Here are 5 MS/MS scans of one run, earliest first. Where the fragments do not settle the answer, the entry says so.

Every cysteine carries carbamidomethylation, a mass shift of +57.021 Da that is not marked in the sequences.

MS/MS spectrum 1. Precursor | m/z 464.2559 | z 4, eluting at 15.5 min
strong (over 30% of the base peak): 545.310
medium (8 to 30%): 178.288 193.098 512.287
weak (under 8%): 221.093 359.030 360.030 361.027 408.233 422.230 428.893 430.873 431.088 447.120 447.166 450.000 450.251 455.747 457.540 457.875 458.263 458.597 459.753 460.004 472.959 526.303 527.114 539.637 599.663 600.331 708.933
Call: no confident match

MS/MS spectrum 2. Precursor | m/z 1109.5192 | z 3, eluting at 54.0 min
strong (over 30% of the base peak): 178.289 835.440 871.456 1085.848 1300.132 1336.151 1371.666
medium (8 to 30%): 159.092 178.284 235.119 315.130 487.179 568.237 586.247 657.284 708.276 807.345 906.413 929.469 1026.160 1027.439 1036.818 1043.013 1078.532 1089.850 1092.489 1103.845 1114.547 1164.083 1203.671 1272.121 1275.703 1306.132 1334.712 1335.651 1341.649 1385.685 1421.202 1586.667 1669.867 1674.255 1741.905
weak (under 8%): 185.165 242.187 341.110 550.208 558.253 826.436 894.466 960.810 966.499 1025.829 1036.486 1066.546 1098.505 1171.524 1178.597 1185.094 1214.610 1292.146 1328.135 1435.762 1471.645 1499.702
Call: no peptide assigned

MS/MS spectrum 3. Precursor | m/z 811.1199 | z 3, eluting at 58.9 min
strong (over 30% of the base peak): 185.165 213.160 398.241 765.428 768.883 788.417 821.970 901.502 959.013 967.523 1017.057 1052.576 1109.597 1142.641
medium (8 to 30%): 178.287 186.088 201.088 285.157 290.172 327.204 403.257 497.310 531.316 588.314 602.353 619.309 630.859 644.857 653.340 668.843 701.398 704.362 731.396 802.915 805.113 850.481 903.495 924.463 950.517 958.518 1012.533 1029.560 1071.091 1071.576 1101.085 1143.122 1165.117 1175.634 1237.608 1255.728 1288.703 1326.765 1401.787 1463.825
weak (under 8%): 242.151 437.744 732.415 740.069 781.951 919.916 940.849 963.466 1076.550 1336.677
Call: FLLDLMLNNKSGDTLIKDGVPK 0.25
Peak annotations: b5 at 602.353, p-H2O+++ at 805.113, b17-NH3++ at 950.517, b17++ at 959.013, y19++ at 1029.560, y11 at 1142.641, b21++ at 1143.122

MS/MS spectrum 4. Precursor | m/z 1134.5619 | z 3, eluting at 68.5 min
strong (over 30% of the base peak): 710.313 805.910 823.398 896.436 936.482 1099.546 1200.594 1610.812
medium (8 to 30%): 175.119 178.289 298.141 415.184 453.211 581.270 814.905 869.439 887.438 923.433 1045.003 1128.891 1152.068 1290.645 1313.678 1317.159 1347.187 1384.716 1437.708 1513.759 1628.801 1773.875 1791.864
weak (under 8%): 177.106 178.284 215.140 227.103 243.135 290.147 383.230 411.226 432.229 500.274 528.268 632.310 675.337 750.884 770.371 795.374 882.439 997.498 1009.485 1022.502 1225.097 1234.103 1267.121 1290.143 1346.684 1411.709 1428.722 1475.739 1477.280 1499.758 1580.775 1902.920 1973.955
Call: QLAHEKGLLM[Oxidation]MGPDCGTAIINGAALCFGNAVR 0.35
Peak annotations: y1 at 175.119, b5++ at 290.147, b4-H2O at 432.229, y7 at 823.398, y8 at 936.482, p-NH3+++ at 1128.891, b24-NH3++ at 1225.097, b25++ at 1290.143, b25++ isotope at 1290.645, y30++ at 1580.775, y31-NH3++ at 1628.801, b17-CH4SO at 1791.864

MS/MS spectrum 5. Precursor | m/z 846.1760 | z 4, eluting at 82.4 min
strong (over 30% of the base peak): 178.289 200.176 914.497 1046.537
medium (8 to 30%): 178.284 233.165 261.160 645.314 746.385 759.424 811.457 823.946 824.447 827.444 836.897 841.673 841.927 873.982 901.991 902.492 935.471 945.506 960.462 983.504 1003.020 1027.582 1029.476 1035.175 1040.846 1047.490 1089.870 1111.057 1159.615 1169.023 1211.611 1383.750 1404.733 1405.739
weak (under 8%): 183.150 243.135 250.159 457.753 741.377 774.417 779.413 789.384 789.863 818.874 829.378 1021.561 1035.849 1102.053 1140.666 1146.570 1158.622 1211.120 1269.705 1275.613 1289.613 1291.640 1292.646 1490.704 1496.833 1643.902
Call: not identified
Part of the spectrum fits: IFETNHAFSIESDSGVELFVHFGIDTVELK (4+, m/z 845.93): b2 at 261.160, b8 at 960.462, y9 at 1021.561, b9 at 1047.490, y10 at 1158.622, b11 at 1289.613

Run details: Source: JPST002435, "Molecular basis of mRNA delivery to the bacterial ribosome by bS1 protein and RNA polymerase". organism=Escherichia coli. Sample conditions: fraction: peptide SEC fraction 6. Enzymatic digestion was performed using trypsin. Instrument: Orbitrap Fusion Lumos, HCD.